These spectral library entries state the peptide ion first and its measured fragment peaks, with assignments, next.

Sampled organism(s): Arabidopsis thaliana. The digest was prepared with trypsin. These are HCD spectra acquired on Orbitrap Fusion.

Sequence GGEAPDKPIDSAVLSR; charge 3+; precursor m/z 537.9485
957.539 | 10000 y(9); 649.361 | 9849 y(12)(2+); 181.630 | 8315; 244.093 | 6748 b(3);
474.303 | 4158 y(4); 375.237 | 4075 y(3); 632.370 | 3472 y(6); 341.184 | 3198 int PDK;
485.282 | 2815; 129.102 | 2312; 860.490 | 2102 y(8); 1613.352 | 2092;
262.150 | 2051 y(2); 600.817 | 2040; 684.876 | 1973 y(13)(2+); 543.319 | 1940 y(10)(2+);
963.439 | 1897 b(10)-NH3; 1490.523 | 1860; 201.088 | 1759 int EA; 102.055 | 1719 imm. E;
516.435 | 1632; 205.107 | 1609; 698.530 | 1586; 282.235 | 1542;
151.819 | 1346; 140.459 | 1345; 115.050 | 1007 b(2); 100.085 | 1006;
109.675 | 881
Posterior probability: 99%

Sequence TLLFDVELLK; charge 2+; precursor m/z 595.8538
187.144 | 10000 a(2); 215.139 | 4924 b(2); 976.570 | 4880 y(8); 863.486 | 4326 y(7);
716.419 | 2004 y(6); 86.096 | 1216 imm. L/I; 604.297 | 1125; 717.387 | 942;
601.392 | 829 y(5); 181.624 | 772; 373.282 | 731 y(3); 328.224 | 651 b(3);
120.081 | 609 imm. F; 502.325 | 608 y(4); 233.165 | 607 int LF-CO; 260.197 | 553 y(2);
491.214 | 482 int FDVE; 344.144 | 469 int DVE; 376.186 | 457 int LFD; 147.112 | 433 y(1);
457.229 | 414 int DVEL; 576.304 | 368; 199.180 | 362 int LL-CO; 101.071 | 351;
215.101 | 301 int DV; 261.159 | 292 int LF; 342.203 | 281 int VEL; 143.118 | 252;
570.320 | 240; 830.467 | 239; 475.251 | 231; 229.119 | 225 int VE;
227.175 | 212 int LL; 672.357 | 207; 362.173 | 206 int FDV; 689.381 | 202 b(6);
201.123 | 201 int VE-CO; 243.135 | 185 int EL; 618.312 | 185; 136.075 | 177;
129.102 | 165 y(1)-H2O; 215.114 | 159; 108.505 | 153; 447.261 | 150;
142.122 | 147; 187.172 | 142; 525.293 | 140; 147.077 | 136;
505.228 | 131; 195.826 | 129; 529.322 | 125; 188.070 | 124;
559.280 | 123; 187.113 | 122; 310.213 | 121 b(3)-H2O; 370.173 | 120;
86.091 | 103; 130.087 | 102 y(1)-NH3
Posterior probability: 99%

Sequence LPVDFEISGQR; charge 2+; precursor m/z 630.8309
951.449 | 10000 y(8); 574.289 | 6050 y(10)(2+); 1050.517 | 4775 y(9); 836.424 | 3975 y(7);
169.133 | 3152 int PV-CO; 689.357 | 2771 y(6); 560.312 | 2607 y(5); 211.143 | 2134 b(2);
312.154 | 2004 int PVD; 447.229 | 1976 y(4); 183.148 | 1874 a(2); 197.128 | 1855 int PV;
1147.581 | 1472; 181.626 | 1234; 1001.510 | 1165; 147.112 | 933;
136.075 | 905; 933.480 | 825; 129.101 | 803; 175.118 | 768 y(1);
120.080 | 707 imm. F; 588.264 | 698 int PVDFE; 360.199 | 661 y(3); 701.346 | 640 b(6);
902.448 | 634; 229.093 | 591; 771.405 | 578; 770.405 | 534;
430.203 | 492 y(4)-NH3; 425.239 | 477 b(4); 544.315 | 465; 130.086 | 460;
260.197 | 452; 973.509 | 415; 459.224 | 403 int PVDF; 949.467 | 400;
984.519 | 384; 717.797 | 373; 641.359 | 367; 621.833 | 357;
671.333 | 351; 1148.231 | 350; 932.481 | 349; 286.026 | 347;
689.758 | 320; 110.071 | 308; 191.670 | 296; 173.128 | 286;
126.054 | 280; 164.446 | 273; 104.052 | 230; 117.445 | 217;
107.536 | 178
Posterior probability: 99%

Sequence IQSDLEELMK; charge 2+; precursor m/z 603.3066
964.466 | 10000 y(8); 86.096 | 5601 imm. L/I; 131.118 | 3325; 242.150 | 2583 b(2);
1075.498 | 2421 y(9)-NH3; 537.762 | 2108 y(9)-H2O(2+); 225.123 | 1765 b(2)-NH3; 574.238 | 1628;
520.282 | 1523 y(4); 687.321 | 1506; 762.411 | 1346 y(6); 649.326 | 1215 y(5);
877.434 | 1184 y(7); 278.153 | 1173 y(2); 1092.532 | 1133 y(9); 147.113 | 989 y(1);
427.183 | 833 b(4)-NH3; 391.238 | 775 y(3); 181.624 | 709; 461.729 | 653;
372.178 | 646 int LEE; 243.134 | 602 int LE; 129.102 | 574 y(1)-H2O; 556.226 | 540;
946.458 | 535 y(8)-H2O; 659.331 | 527; 952.249 | 516; 136.076 | 466;
208.097 | 451; 685.265 | 437; 241.082 | 417; 316.151 | 400 int SDL;
273.503 | 396; 161.539 | 391; 187.145 | 384; 86.091 | 370;
149.439 | 348; 165.321 | 343; 125.060 | 333; 163.461 | 316;
204.855 | 305; 109.973 | 275; 101.070 | 257 imm. Q; 107.167 | 246;
94.218 | 226; 92.867 | 210
Posterior probability: 99%